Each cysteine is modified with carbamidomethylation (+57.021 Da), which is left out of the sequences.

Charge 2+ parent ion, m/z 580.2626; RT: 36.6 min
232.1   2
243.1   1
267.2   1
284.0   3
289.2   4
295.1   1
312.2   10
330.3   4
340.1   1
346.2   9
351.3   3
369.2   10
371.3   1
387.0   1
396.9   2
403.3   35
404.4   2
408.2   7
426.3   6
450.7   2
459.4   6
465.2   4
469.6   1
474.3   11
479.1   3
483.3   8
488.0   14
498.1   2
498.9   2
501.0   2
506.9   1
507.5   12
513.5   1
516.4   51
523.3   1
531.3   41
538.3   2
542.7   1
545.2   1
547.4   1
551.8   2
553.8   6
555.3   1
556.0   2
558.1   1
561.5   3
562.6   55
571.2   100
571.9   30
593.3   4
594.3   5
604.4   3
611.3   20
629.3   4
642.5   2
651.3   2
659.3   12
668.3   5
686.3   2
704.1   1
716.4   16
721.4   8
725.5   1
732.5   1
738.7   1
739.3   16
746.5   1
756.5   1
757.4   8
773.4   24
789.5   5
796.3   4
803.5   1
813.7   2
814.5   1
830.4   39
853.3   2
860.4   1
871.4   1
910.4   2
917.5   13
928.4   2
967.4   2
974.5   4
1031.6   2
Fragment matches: y2 232.1 | y3 289.2 | b5-H2O 312.2 | y4 346.2 | b6-H2O 369.2 | y5 403.3 | y5 isotope 404.4 | b7-H2O 426.3 | y12 2+ 459.4 | y6 474.3 | b8-H2O 483.3 | y13 2+ 488.0 | y14-H2O 2+ 507.5 | y14 2+ 516.4 | y7 531.3 | p-H2O 2+ 571.2 | b9-H2O 611.3 | b9 629.3 | y8 659.3 | b10-H2O 668.3 | y9 716.4 | b11-H2O 739.3 | b11 757.4 | y10 773.4 | b12-H2O 796.3 | y11 830.4 | b14-H2O 910.4 | y12 917.5 | y13 974.5 | y14 1031.6
Interpretation: GAGGSGGGQGAGGGGR [very strong]
PTMs: none; Formula: C42H70N20O19; Error: -1.7 ppm; Share of listed intensity explained: 71%; Bonds covered: 13 of 15; From protein: Uncharacterized protein (TNCV_844411, A0A8X7BLG6); Location: 63-78; Species: Trichonephila clavipes; Measured neutral mass: 1158.511 Da; Order not shown by the fragments: G1-A2, G15-R16

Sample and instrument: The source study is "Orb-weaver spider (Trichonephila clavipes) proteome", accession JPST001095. The sample analysed here came from Trichonephila clavipes. The sample: material: dragline silk. Protein cleavage by trypsin. MS/MS acquired on LTQ Orbitrap. Fragment m/z values are accurate only to about 0.5.